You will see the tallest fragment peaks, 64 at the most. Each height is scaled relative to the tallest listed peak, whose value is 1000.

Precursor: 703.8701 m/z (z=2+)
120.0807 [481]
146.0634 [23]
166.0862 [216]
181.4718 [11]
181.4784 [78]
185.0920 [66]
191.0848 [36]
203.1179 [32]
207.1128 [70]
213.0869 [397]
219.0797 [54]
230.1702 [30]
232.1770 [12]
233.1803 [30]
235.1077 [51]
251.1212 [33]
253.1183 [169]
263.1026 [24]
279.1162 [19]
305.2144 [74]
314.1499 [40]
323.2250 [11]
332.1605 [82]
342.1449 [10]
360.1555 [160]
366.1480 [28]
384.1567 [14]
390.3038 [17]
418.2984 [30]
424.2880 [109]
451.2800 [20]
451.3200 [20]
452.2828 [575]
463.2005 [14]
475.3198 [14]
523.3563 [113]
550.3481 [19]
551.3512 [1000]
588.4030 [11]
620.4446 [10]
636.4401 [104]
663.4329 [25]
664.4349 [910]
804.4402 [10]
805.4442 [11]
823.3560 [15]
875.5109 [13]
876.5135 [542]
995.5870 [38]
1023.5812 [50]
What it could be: {"[TMTpro]-FVIPDFMSF": "99%"}
Mods: a TMTpro tag on the N-terminus; Matched intensity: 89%; Bond coverage: 7 of 8; Specificity: one end was not made by the enzyme
Interpreted peaks: 166.0862: y1, 253.1183: y2, 384.1567: y3, 452.2828: b1, 551.3512: b2, 664.4349: b3, 876.5135: b5, 1023.5812: b6, 235.1077: y2-H2O, 366.1480: y3-H2O, 424.2880: a1, 523.3563: a2, 636.4401: a3, 995.5870: a6, 185.0920: int(PD-CO), 191.0848: int(MS-CO), 213.0869: int(PD), 219.0797: int(MS), 251.1212: int(FM-CO), 263.1026: int(DF), 279.1162: int(FM), 360.1555: int(PDF), 120.0807: immonium F, 305.2144: cleaved tag

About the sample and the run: The study covers Homo sapiens and Mus musculus. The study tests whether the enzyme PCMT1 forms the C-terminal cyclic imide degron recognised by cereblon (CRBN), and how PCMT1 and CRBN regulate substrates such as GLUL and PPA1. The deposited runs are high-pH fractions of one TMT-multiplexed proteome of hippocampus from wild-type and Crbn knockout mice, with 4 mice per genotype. Experimental condition: run type: fraction series; material: hippocampus; tmt channels: wild type and Crbn knockout mice (4 each); fraction: 7. Enzyme used for proteolysis: trypsin. How were the spectra acquired? On Orbitrap Eclipse, using HCD.